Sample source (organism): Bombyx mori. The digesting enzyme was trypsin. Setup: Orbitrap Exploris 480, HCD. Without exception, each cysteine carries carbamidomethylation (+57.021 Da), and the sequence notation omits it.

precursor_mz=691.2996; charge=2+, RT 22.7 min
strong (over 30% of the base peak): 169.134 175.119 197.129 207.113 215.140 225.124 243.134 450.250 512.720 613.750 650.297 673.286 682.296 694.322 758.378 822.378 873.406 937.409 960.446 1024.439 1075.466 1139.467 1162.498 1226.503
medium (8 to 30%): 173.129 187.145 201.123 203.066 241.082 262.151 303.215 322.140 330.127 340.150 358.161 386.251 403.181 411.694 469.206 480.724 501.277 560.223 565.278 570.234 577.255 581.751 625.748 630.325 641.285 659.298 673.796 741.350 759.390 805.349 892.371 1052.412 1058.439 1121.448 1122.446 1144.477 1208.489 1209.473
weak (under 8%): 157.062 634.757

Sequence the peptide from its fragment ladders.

Precursor m/z 691.2996 at 2+ works out to 1380.585 Da neutral mass.

Reading from the C-terminal end, the y series starts at water plus a proton (19.018):
y1 175.119: +156.101 = R
y2 303.215: +128.096 = K
y3 450.250: +147.035 = M(+15.99)
y4 565.278: +115.028 = D
y5 694.322: +129.044 = E
y6 822.378: +128.056 = Q
y7 937.409: +115.031 = D
y8 1024.439: +87.030 = S
y9 1139.467: +115.028 = D
y10 1226.503: +87.036 = S
From the final y ion to the whole peptide (MH+): 155.09 = L/I with the terminal +42.01

The b ladder begins at 1.007 (a proton) and is read from the N-terminus:
b2 243.134: +242.127 = a gap that fits E + L/I, or K + N (order open)
b3 358.161: +115.027 = D
b5 560.223: +202.062 = a gap that fits A + M, or D + S (order open)

Record: peptide (ac)-LSDSDQEDM(ox)KR, matched; mass 1380.583 Da, calculated. The ladders do not distinguish L from I.

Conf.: 85%
Marked peaks:
m/z 175.119: y1
m/z 203.066: int. SD
m/z 215.140: a2
m/z 225.124: b2-H2O
m/z 243.134: b2
m/z 303.215: y2
m/z 340.150: b3-H2O
m/z 358.161: b3
m/z 386.251: y3-CH4SO
m/z 403.181: y6-NH3++
m/z 411.694: y6++
m/z 450.250: y3
m/z 469.206: y7++
m/z 480.724: y8-CH4SO++
m/z 501.277: y4-CH4SO
m/z 512.720: y8++
m/z 560.223: b5
m/z 565.278: y4
m/z 570.234: y9++
m/z 581.751: y10-CH4SO++
m/z 613.750: y10++
m/z 630.325: y5-CH4SO
m/z 659.298: precursor-CH4SO++
m/z 682.296: precursor-H2O++
m/z 694.322: y5
m/z 758.378: y6-CH4SO
m/z 805.349: y6-NH3
m/z 822.378: y6
m/z 873.406: y7-CH4SO
m/z 937.409: y7
m/z 960.446: y8-CH4SO
m/z 1024.439: y8
m/z 1075.466: y9-CH4SO
m/z 1121.448: y9-H2O
m/z 1122.446: y9-NH3
m/z 1139.467: y9
m/z 1162.498: y10-CH4SO
m/z 1208.489: y10-H2O
m/z 1209.473: y10-NH3
m/z 1226.503: y10